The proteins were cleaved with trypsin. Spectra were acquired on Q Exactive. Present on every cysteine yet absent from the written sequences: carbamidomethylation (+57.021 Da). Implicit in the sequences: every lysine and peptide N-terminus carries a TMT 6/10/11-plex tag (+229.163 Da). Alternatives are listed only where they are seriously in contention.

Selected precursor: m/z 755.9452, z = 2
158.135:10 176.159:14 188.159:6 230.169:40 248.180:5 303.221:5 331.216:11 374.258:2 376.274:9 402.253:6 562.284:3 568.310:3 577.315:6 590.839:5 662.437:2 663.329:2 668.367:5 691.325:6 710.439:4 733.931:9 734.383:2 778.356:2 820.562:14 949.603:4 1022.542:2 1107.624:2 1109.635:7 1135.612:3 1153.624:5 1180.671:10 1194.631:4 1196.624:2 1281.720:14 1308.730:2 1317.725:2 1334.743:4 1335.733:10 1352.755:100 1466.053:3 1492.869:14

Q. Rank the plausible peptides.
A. TACESKK [99%]

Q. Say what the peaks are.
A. whole tag (230.169) | a1 (303.221) | b1 (331.216) | a2 (374.258) | y1 (376.274) | b2 (402.253) | b3 (562.284) | b6²⁺ (568.310) | y6²⁺ (590.839) | a4 (663.329) | b4 (691.325) | b5 (778.356) | y3 (820.562) | y4 (949.603) | a6 (1107.624) | y5 (1109.635) | b6 (1135.612) | y6 (1180.671)

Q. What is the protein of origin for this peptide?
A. Kazal-like domain-containing protein (NEMVEDRAFT_v1g113718, A7SCV7), residues 186 to 192.

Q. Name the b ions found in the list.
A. b1, b2, b3, b4, b5 and b6.